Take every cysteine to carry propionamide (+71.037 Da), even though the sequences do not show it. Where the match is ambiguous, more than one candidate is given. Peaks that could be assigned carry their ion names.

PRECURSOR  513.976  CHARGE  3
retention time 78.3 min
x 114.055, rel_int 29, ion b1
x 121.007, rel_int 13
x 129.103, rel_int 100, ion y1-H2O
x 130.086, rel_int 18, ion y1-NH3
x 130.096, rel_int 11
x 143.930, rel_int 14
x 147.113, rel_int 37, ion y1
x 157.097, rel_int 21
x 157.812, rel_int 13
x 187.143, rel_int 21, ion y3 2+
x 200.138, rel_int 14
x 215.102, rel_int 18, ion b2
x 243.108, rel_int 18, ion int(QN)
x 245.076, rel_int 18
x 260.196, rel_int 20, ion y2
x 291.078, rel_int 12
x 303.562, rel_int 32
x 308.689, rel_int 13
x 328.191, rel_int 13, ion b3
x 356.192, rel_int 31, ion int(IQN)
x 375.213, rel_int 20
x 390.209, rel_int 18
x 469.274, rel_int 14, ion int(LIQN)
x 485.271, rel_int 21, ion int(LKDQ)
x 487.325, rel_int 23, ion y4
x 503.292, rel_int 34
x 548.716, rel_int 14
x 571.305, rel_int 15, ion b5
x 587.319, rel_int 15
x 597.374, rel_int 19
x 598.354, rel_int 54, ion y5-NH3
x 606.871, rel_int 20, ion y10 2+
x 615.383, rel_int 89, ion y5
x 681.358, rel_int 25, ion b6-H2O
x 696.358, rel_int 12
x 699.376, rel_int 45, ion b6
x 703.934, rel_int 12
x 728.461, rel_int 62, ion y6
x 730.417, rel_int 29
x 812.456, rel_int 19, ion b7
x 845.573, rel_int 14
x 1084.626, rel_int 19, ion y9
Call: [Acetyl]-ATLKDQLIQNLLK [99%]
Matched intensity: 67% | Bonds covered: 12 of 12 | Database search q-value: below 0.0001 | Observed mass: 1538.906 Da

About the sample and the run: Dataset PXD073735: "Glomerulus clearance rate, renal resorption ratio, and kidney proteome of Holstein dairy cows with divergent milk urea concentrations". In terms of species, the sample is from Bos taurus. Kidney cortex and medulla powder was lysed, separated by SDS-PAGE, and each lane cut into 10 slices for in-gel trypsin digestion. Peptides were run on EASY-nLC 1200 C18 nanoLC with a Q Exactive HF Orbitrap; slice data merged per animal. The sample: strain: German Holstein; material: kidney cortex and medulla; medium: total mixed ration, 15% crude protein. Protease used: trypsin. MS/MS acquired on Q Exactive HF.